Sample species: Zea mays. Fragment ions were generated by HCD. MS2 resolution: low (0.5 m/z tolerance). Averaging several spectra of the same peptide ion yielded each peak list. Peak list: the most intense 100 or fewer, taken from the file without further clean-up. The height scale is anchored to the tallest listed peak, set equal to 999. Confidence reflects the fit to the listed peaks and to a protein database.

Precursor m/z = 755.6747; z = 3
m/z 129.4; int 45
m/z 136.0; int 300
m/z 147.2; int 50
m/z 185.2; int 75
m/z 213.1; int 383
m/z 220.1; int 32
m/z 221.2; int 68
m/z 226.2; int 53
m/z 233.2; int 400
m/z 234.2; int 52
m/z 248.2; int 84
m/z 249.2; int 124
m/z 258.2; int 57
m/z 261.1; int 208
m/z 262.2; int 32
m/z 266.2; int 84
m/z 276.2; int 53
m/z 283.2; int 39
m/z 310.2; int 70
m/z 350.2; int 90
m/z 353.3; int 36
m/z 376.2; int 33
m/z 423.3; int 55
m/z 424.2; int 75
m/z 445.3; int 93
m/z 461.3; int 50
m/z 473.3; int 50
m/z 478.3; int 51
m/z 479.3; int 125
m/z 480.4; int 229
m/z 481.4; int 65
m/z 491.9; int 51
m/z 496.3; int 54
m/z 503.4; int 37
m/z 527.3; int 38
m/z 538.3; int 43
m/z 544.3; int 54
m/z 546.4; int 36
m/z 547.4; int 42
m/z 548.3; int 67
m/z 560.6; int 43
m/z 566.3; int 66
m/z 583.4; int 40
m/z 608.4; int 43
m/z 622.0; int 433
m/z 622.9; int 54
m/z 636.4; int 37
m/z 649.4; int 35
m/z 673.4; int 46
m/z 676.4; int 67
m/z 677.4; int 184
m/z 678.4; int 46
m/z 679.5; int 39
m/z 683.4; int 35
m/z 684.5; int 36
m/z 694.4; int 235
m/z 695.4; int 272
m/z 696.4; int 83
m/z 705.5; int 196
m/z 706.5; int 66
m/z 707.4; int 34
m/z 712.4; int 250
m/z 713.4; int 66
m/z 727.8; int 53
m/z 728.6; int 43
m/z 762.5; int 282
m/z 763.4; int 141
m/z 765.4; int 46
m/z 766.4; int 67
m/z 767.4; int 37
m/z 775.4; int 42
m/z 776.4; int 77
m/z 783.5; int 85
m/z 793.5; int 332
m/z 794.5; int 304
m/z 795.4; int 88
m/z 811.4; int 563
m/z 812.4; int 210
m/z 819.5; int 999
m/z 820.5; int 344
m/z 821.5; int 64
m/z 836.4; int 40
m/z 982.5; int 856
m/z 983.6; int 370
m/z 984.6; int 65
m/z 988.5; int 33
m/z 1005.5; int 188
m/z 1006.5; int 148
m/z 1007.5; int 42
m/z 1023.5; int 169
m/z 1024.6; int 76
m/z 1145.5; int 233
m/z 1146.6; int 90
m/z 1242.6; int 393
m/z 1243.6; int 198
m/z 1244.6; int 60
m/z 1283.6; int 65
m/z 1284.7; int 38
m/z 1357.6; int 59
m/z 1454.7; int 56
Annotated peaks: y1 = 147.2 | y2 = 276.2 | y3 = 423.3 | y4 = 480.4 | y5 = 608.4 | y6 = 705.5 | y6^2 = 353.3 | y7 = 762.5 | y8 = 819.5 | y9 = 982.5 | y9^2 = 491.9 | y10 = 1145.5 | y11 = 1242.6 | y11^2 = 622.0 | y12 = 1357.6 | y13 = 1454.7 | y13^2 = 727.8 | b2 = 266.2 | b4 = 496.3 | b5 = 583.4 | b6 = 712.4 | b7 = 811.4 | b9 = 1023.5 | b11 = 1283.6 | y2-H2O = 258.2 | b2-H2O = 248.2 | b3-NH3 = 350.2 | b4-H2O = 478.3 | b4-NH3 = 479.3 | b5-NH3 = 566.3 | b6-H2O = 694.4 | b6-NH3 = 695.4 | b7-H2O = 793.5 | b9-H2O = 1005.5 | a7 = 783.5 | imm(Y) = 136.0 | y4 13C = 481.4 | b6-NH3 13C = 696.4 | y6 13C = 706.5 | b6 13C = 713.4 | y7 13C = 763.4 | b7 13C = 812.4 | y8 13C = 820.5 | y9 13C = 983.6 | b9 13C = 1024.6 | y10 13C = 1146.6 | y11 13C = 1243.6 | b11 13C = 1284.7
Best candidate: QHTESEVPDPYYGGPQGFEK (0.99)
Order not shown by the fragments: Q1-H2, T3-E4